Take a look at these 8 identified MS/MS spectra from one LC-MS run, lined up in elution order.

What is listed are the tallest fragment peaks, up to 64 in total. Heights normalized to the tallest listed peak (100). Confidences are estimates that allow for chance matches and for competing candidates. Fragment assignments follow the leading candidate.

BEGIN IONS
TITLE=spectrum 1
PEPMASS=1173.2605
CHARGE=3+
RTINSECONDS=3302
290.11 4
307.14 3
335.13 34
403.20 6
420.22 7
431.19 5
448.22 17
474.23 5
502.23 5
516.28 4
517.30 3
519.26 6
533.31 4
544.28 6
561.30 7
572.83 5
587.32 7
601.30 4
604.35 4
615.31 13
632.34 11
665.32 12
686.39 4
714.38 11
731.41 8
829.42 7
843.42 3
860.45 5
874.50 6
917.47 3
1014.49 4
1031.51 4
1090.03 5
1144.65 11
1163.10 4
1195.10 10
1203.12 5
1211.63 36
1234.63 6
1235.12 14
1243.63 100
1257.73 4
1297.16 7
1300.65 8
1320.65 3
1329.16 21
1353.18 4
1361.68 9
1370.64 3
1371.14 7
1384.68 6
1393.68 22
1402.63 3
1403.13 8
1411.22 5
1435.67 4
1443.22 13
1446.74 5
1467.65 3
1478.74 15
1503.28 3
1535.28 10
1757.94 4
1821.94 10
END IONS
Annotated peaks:
* 517.30 = y4
* 874.50 = y7
* 1144.65 = y10
* 572.83 = y10++
* 1257.73 = y11
* 1821.94 = y16
* 1090.03 = y19++
* 1195.10 = y21++
* 1243.63 = y22++
* 1300.65 = y23++
* 1329.16 = y24++
* 1393.68 = y25++
* 1443.22 = y26++
* 1478.74 = y27++
* 1535.28 = y28++
* 335.13 = b3
* 448.22 = b4
* 561.30 = b5
* 632.34 = b6
* 731.41 = b7
* 860.45 = b8
* 917.47 = b9
* 1031.51 = b10
* 1757.94 = y16-CH4SO
* 1163.10 = y21-CH4SO++
* 1211.63 = y22-CH4SO++
* 1234.63 = y22-H2O++
* 1235.12 = y22-NH3++
* 1297.16 = y24-CH4SO++
* 1320.65 = y24-NH3++
* 1361.68 = y25-CH4SO++
* 1384.68 = y25-H2O++
* 1411.22 = y26-CH4SO++
* 1446.74 = y27-CH4SO++
* 1503.28 = y28-CH4SO++
* 431.19 = b4-NH3
* 544.28 = b5-NH3
* 615.31 = b6-NH3
* 714.38 = b7-NH3
* 843.42 = b8-NH3
* 1014.49 = b10-NH3
* 307.14 = a3
* 420.22 = a4
* 533.31 = a5
* 604.35 = a6
* 474.23 = int. SC(+57.02)II
* 665.32 = int. PPLNQD
Best hit: GNYILAVEGNPPLNQDGM(+15.99)SC(+57.02)IIGGRPFIEQLK at M+1, very high
Calculated monoisotopic mass: 3515.7541 Da; Backbone bonds with an ion: 15 of 31; Organism: Cupriavidus necator; Residues whose order the peaks leave open: G1-Y3, P12-L13, N14-D16, G17-I21, G23-R25, P26-I28, E29-K32

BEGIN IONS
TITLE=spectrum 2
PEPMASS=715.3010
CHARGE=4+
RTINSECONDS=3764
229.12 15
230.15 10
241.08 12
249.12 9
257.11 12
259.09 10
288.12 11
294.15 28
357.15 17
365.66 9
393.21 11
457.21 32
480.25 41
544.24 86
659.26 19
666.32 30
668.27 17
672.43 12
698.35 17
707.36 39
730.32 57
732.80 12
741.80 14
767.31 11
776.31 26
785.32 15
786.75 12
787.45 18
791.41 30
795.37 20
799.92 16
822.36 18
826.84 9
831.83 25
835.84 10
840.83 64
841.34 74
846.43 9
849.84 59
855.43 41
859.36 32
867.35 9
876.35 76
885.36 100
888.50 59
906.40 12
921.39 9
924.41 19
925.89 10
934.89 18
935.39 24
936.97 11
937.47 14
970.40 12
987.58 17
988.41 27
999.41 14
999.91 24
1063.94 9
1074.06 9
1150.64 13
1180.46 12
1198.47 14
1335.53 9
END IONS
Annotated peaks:
* 294.15 = y2
* 457.21 = y3
* 544.24 = y4
* 730.32 = y5
* 365.66 = y5++
* 859.36 = y6
* 988.41 = y7
* 1198.47 = b9
* 1335.53 = b10
* 668.27 = b10++
* 741.80 = b11++
* 785.32 = b12++
* 849.84 = b13++
* 885.36 = b14++
* 934.89 = b15++
* 999.41 = b16++
* 1063.94 = b17++
* 230.15 = y2-CH4SO
* 393.21 = y3-CH4SO
* 480.25 = y4-CH4SO
* 666.32 = y5-CH4SO
* 357.15 = y5-NH3++
* 795.37 = y6-CH4SO
* 924.41 = y7-CH4SO
* 970.40 = y7-H2O
* 1180.46 = b9-H2O
* 659.26 = b10-H2O++
* 732.80 = b11-H2O++
* 776.31 = b12-H2O++
* 840.83 = b13-H2O++
* 876.35 = b14-H2O++
* 925.89 = b15-H2O++
* 249.12 = a2
* 229.12 = int. LD
* 241.08 = int. EE-H2O
* 259.09 = int. EE
* 288.12 = int. SEA
* 841.34 = b13-H2O++ isotope
* 935.39 = b15++ isotope
* 999.91 = b16++ isotope
Best hit: EFDYHDYLDHFSEAVEEWSYM(+15.99)K at M+2, very high
Calculated monoisotopic mass: 2855.1697 Da; Backbone bonds with an ion: 12 of 21; Organism: Cupriavidus necator; Residues whose order the peaks leave open: E1-D9, M21-K22

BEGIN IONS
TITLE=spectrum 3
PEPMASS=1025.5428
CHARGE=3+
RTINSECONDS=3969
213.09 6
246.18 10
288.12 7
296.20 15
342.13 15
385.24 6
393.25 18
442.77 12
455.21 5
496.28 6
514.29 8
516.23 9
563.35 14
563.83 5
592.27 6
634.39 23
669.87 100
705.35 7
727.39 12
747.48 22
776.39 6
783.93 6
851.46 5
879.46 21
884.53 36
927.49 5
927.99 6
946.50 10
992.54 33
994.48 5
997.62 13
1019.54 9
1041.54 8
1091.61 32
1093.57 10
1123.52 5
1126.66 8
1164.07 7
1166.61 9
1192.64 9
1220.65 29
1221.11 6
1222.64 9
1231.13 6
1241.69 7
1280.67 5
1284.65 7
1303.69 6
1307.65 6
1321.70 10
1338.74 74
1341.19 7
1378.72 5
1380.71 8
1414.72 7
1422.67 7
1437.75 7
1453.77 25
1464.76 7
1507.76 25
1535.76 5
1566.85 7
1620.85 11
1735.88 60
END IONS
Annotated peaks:
* 246.18 = y2
* 393.25 = y3
* 563.35 = y5
* 634.39 = y6
* 747.48 = y7
* 884.53 = y8
* 442.77 = y8++
* 997.62 = y9
* 1126.66 = y10
* 563.83 = y10++
* 1241.69 = y11
* 1338.74 = y12
* 669.87 = y12++
* 1453.77 = y13
* 727.39 = y13++
* 1566.85 = y14
* 783.93 = y14++
* 927.49 = y17++
* 1041.54 = y19++
* 1166.61 = y21++
* 1231.13 = y22++
* 1280.67 = y23++
* 1380.71 = y25++
* 385.24 = b4
* 514.29 = b5
* 879.46 = b8
* 992.54 = b9
* 1091.61 = b10
* 1220.65 = b11
* 1321.70 = b12
* 1378.72 = b13
* 1507.76 = b14
* 1620.85 = b15
* 1735.88 = b16
* 1164.07 = b21++
* 1284.65 = b24++
* 1341.19 = b25++
* 1414.72 = b26++
* 296.20 = b3-H2O
* 496.28 = b5-H2O
* 1303.69 = b12-H2O
* 1019.54 = prec-NH3+++
* 213.09 = int. DP
* 288.12 = int. ETG
* 342.13 = int. PDE
* 455.21 = int. ELDP
* 592.27 = int. PDEIH
* 705.35 = int. PDEIHL
* 927.99 = y17++ isotope
Best hit: VTIAEVEHIVETGELDPDEIHLAGIFVK at M+1, very high
Calculated monoisotopic mass: 3072.6019 Da; Backbone bonds with an ion: 24 of 27; Organism: Cupriavidus necator; Residues whose order the peaks leave open: V1-I3, V27-K28

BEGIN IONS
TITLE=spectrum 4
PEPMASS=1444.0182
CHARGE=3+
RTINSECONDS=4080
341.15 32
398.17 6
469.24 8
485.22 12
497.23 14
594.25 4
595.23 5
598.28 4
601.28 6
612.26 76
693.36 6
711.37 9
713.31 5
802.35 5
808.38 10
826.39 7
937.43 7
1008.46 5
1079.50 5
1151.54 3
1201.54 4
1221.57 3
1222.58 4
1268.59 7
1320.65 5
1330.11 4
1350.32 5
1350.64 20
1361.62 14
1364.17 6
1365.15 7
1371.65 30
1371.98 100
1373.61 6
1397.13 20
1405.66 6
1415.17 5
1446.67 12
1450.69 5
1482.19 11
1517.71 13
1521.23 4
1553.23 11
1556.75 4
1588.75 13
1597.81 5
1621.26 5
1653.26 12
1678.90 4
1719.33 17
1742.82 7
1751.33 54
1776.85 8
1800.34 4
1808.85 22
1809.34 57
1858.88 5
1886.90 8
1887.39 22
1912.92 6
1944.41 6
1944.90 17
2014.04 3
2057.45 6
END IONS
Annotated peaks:
* 485.22 = y3
* 1201.54 = y9
* 601.28 = y9++
* 802.35 = y12++
* 1268.59 = y21++
* 1361.62 = y23++
* 1397.13 = y24++
* 1446.67 = y25++
* 1482.19 = y26++
* 1517.71 = y27++
* 1553.23 = y28++
* 1588.75 = y29++
* 1653.26 = y30++
* 1751.33 = y32++
* 1808.85 = y33++
* 1944.41 = y36++
* 711.37 = b7
* 826.39 = b8
* 1521.23 = y28-CH4SO++
* 1556.75 = y29-CH4SO++
* 1621.26 = y30-CH4SO++
* 1719.33 = y32-CH4SO++
* 1742.82 = y32-NH3++
* 1776.85 = y33-CH4SO++
* 1800.34 = y33-NH3++
* 693.36 = b7-H2O
* 808.38 = b8-H2O
* 1912.92 = b37-H2O++
* 341.15 = int. PQD
* 398.17 = int. PQDG
* 497.23 = int. PQDGV
* 612.26 = int. PQDGVD
* 1809.34 = y33++ isotope
* 1944.90 = y36++ isotope
Best hit: ITPQDGVDPVEAAAAVAGESSTATWTVVWTDRLTAC(+57.02)DM(+15.99)YR at M+3, high
Calculated monoisotopic mass: 4326.0209 Da; Backbone bonds with an ion: 15 of 39; Residues whose order the peaks leave open: I1-Q4, D5-V7, P9-V10, G18-E19, S20-V28, W29-D31, R32-D37, M38-R40

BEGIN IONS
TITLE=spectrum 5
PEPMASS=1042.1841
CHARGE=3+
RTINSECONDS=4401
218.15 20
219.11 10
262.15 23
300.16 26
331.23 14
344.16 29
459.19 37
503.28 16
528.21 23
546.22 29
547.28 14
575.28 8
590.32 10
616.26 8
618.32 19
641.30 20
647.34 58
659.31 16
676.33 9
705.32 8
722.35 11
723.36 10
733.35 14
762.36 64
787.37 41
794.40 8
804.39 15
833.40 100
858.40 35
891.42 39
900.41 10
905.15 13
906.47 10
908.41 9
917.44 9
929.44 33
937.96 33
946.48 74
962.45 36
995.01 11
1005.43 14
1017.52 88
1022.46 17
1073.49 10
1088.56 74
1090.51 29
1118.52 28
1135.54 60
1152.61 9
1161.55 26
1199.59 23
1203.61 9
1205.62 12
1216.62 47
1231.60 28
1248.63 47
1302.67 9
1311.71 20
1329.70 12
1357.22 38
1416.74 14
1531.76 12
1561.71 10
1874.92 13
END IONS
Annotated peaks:
* 218.15 = y2
* 331.23 = y3
* 503.28 = y5
* 590.32 = y6
* 647.34 = y7
* 762.36 = y8
* 833.40 = y9
* 946.48 = y10
* 1017.52 = y11
* 1088.56 = y12
* 1216.62 = y13
* 1329.70 = y14
* 1416.74 = y15
* 1531.76 = y16
* 1874.92 = y19
* 937.96 = y19++
* 219.11 = b2
* 575.28 = b5
* 722.35 = b6
* 908.41 = b8
* 1022.46 = b9
* 1135.54 = b10
* 1248.63 = b11
* 1199.59 = y13-NH3
* 705.32 = b6-NH3
* 1005.43 = b9-NH3
* 1118.52 = b10-NH3
* 1231.60 = b11-NH3
* 547.28 = a5
* 300.16 = int. LAD
* 344.16 = int. PVM(+15.99)
* 459.19 = int. PVM(+15.99)D
* 546.22 = int. PVM(+15.99)DS
* 659.31 = int. PVM(+15.99)DSL
Best hit: FAIENFADNLLPVM(+15.99)DSLQAALADGSGDIAK at M+2, very high
Calculated monoisotopic mass: 3121.5278 Da; Backbone bonds with an ion: 21 of 29; Organism: Cupriavidus necator; Residues whose order the peaks leave open: F1-A2, I3-N5, A7-D8, P12-M14, G26-D27, A29-K30

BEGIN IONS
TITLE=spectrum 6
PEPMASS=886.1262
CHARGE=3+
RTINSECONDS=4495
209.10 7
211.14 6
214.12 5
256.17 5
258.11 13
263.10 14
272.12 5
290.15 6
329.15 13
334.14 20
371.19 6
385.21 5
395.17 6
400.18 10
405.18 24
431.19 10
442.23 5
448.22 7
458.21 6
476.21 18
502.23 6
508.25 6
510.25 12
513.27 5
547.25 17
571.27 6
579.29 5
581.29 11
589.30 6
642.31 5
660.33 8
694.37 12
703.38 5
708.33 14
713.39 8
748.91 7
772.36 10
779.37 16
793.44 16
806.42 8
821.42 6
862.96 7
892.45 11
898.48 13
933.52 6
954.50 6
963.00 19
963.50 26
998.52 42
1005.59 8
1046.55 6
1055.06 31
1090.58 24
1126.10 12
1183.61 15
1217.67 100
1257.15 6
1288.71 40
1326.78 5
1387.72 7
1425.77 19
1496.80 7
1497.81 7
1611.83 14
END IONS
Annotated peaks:
* 510.25 = y4
* 581.29 = y5
* 694.37 = y6
* 793.44 = y7
* 1005.59 = y9
* 1217.67 = y11
* 1288.71 = y12
* 1425.77 = y13
* 713.39 = y13++
* 1496.80 = y14
* 748.91 = y14++
* 1611.83 = y15
* 806.42 = y15++
* 862.96 = y16++
* 898.48 = y17++
* 963.00 = y18++
* 998.52 = y19++
* 1055.06 = y20++
* 1090.58 = y21++
* 1126.10 = y22++
* 1183.61 = y23++
* 1257.15 = y24++
* 290.15 = b3
* 405.18 = b4
* 476.21 = b5
* 547.25 = b6
* 660.33 = b7
* 954.50 = y18-NH3++
* 1046.55 = y20-NH3++
* 458.21 = b5-H2O
* 448.22 = a5
* 209.10 = int. AH
* 256.17 = int. AAL
* 258.11 = int. DAA
* 263.10 = int. FD
* 272.12 = int. AEA
* 334.14 = int. AFD
* 371.19 = int. DAAL
* 385.21 = int. ALAE
* 395.17 = int. DAHA
* 963.50 = y18++ isotope
* 1497.81 = y14 isotope
Best hit: AAFDAALAEAIDAHAPDLVVLAGFMR at M+1, very high
Calculated monoisotopic mass: 2654.3527 Da; Backbone bonds with an ion: 19 of 25; Organism: Cupriavidus necator; Residues whose order the peaks leave open: P16-D17, L18-V19, G23-R26

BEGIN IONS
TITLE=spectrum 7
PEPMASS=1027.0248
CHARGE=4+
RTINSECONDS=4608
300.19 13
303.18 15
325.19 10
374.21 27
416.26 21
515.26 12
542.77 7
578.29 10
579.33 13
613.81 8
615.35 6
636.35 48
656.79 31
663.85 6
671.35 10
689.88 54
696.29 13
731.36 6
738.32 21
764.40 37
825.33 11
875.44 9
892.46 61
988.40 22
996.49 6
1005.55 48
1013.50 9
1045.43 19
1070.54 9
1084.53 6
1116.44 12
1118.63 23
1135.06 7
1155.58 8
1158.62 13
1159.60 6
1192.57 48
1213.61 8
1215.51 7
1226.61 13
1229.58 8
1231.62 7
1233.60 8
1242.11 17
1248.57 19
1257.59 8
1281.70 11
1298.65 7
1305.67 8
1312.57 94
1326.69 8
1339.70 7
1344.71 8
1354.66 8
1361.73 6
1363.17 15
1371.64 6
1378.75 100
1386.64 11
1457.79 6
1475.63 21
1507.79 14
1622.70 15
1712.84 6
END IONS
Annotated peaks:
* 303.18 = y2
* 416.26 = y3
* 579.33 = y4
* 636.35 = y5
* 764.40 = y6
* 892.46 = y7
* 1005.55 = y8
* 1118.63 = y9
* 1281.70 = y10
* 1378.75 = y11
* 689.88 = y11++
* 1507.79 = y12
* 515.26 = b6
* 671.35 = b8
* 1013.50 = b11
* 1155.58 = b13
* 1226.61 = b14
* 1339.70 = b15
* 1070.54 = b22++
* 1135.06 = b23++
* 1192.57 = b24++
* 1242.11 = b25++
* 1298.65 = b26++
* 1363.17 = b27++
* 875.44 = y7-NH3
* 1361.73 = y11-NH3
* 996.49 = b11-NH3
* 1233.60 = b25-NH3++
* 1354.66 = b27-NH3++
* 374.21 = int. PYL
* 615.35 = int. PYLIQ
Best hit: FGGGPVGVDNLAAAIGEERDTIEDVLEPYLIQQGYLQR at M+2, very high
Calculated monoisotopic mass: 4102.0647 Da; Backbone bonds with an ion: 21 of 37; Organism: Cupriavidus necator; Residues whose order the peaks leave open: F1-V6, G7-V8, D9-L11, G16-I22, Q37-R38

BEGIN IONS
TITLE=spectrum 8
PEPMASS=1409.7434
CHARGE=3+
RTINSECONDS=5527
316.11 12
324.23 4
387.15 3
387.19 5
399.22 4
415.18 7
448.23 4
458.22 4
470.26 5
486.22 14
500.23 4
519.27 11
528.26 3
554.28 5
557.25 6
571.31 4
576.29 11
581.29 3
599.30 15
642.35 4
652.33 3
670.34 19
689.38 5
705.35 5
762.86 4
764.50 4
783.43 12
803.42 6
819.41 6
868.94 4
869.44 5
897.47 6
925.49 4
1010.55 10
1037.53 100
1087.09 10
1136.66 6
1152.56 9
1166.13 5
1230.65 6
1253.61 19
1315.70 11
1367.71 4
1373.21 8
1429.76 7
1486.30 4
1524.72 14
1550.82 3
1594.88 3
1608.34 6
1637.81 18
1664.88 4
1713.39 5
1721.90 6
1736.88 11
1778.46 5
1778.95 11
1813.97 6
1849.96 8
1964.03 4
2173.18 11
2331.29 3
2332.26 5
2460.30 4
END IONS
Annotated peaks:
* 448.23 = y3
* 519.27 = y4
* 576.29 = y5
* 689.38 = y6
* 803.42 = y7
* 1037.53 = y9
* 1152.56 = y10
* 1253.61 = y11
* 705.35 = y13++
* 1524.72 = y14
* 762.86 = y14++
* 1637.81 = y15
* 819.41 = y15++
* 1736.88 = y16
* 868.94 = y16++
* 1849.96 = y17
* 925.49 = y17++
* 2173.18 = y20
* 1087.09 = y20++
* 1166.13 = y22++
* 2460.30 = y23
* 1230.65 = y23++
* 1315.70 = y25++
* 1373.21 = y26++
* 1429.76 = y27++
* 1486.30 = y28++
* 1550.82 = y29++
* 1608.34 = y30++
* 1664.88 = y31++
* 1721.90 = y32++
* 1778.46 = y33++
* 1813.97 = y34++
* 316.11 = b3
* 415.18 = b4
* 486.22 = b5
* 599.30 = b6
* 670.34 = b7
* 783.43 = b8
* 897.47 = b9
* 1010.55 = b10
* 1367.71 = b13
* 1713.39 = y32-NH3++
* 581.29 = b6-H2O
* 652.33 = b7-H2O
* 387.19 = a4
* 458.22 = a5
* 642.35 = a7
* 324.23 = int. PLL
* 399.22 = int. DVAL
* 869.44 = y16++ isotope
* 1778.95 = y33++ isotope
Best hit: AEDVALALNLDELLDGIEGTPLLLVLDGVTDPHNLGAC(+57.02)LR at M+2, very high
Calculated monoisotopic mass: 4224.1988 Da; Backbone bonds with an ion: 29 of 39; Organism: Cupriavidus necator; Residues whose order the peaks leave open: A1-D3, G16-I17, G19-T20, P21-L23, G28-V29, P32-H33, C38-R40

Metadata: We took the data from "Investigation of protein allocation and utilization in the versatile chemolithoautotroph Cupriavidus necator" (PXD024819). Origin (species): Cupriavidus necator H16. Conditions of this sample: strain: H16 (DSM 428); genome: GCA_000009285.2; material: whole cells; setting: chemostat steady state; medium: minimal medium, ammonium limitation (fructose carbon source); dilution rate: 0.25 per hour. Protein cleavage by trypsin. Data were collected with HCD fragmentation on Q Exactive HF.